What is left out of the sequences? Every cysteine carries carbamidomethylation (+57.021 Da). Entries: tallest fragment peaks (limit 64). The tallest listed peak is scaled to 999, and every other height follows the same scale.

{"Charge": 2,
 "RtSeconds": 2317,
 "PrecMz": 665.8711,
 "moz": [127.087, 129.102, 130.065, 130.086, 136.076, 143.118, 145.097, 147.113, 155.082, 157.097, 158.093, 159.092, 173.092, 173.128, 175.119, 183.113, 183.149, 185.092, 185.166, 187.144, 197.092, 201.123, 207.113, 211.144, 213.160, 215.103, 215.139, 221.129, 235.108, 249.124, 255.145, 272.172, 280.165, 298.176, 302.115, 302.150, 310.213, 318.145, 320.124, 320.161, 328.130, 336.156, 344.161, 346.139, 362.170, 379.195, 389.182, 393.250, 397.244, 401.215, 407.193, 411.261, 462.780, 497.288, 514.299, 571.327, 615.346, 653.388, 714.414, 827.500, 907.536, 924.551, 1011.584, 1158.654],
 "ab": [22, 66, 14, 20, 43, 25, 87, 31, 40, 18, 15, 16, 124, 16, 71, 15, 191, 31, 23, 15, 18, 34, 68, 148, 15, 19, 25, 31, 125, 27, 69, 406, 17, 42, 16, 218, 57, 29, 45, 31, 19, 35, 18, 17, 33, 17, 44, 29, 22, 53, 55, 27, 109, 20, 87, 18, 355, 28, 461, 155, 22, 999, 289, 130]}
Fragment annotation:
m/z 175.12: y1+
m/z 272.17: y2+
m/z 401.22: y3+
m/z 514.30: y4+
m/z 615.35: y5+
m/z 714.41: y6+
m/z 827.50: y7+
m/z 924.55: y8+
m/z 462.78: y8++
m/z 1011.58: y9+
m/z 1158.65: y10+
m/z 173.09: b2+
m/z 320.16: b3+
m/z 407.19: b4+
m/z 158.09: y1-NH3+
m/z 255.15: y2-NH3+
m/z 497.29: y9-H2O++
m/z 155.08: b2-H2O+
m/z 302.15: b3-H2O+
m/z 389.18: b4-H2O+
m/z 145.10: a2+
m/z 379.20: a4+
m/z 157.10: internal-SP-CO
m/z 173.13: internal-VT-CO
m/z 183.11: internal-VT-H2O
m/z 183.15: internal-PI-CO
m/z 185.09: internal-SP
m/z 185.17: internal-IV-CO
m/z 187.14: internal-TL-CO
m/z 201.12: internal-VT
m/z 207.11: internal-FS-CO
m/z 211.14: internal-PI
m/z 213.16: internal-IV
m/z 215.14: internal-TL
m/z 221.13: internal-TF-CO
m/z 235.11: internal-FS
m/z 249.12: internal-TF
m/z 280.17: internal-SPI-H2O
m/z 298.18: internal-SPI
m/z 310.21: internal-PIV
m/z 318.15: internal-TFS-H2O
m/z 336.16: internal-TFS
m/z 397.24: internal-SPIV
m/z 411.26: internal-PIVT
m/z 653.39: internal-PIVTLE
Ranked matches:
- ATFSPIVTLEPR (very high)
Molecular formula: C61H99N15O18
Theoretical neutral mass: 1329.7293 Da
Share of listed intensity explained: 91%
Backbone bonds with an ion: 10 of 11
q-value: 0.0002
From protein: Ankyrin-2 (ANK2, Q01484)

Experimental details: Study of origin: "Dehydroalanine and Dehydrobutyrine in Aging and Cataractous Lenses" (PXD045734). The sample is from Homo sapiens. The sample was digested using trypsin. Peptides were fragmented with HCD and the spectra were recorded on Q Exactive.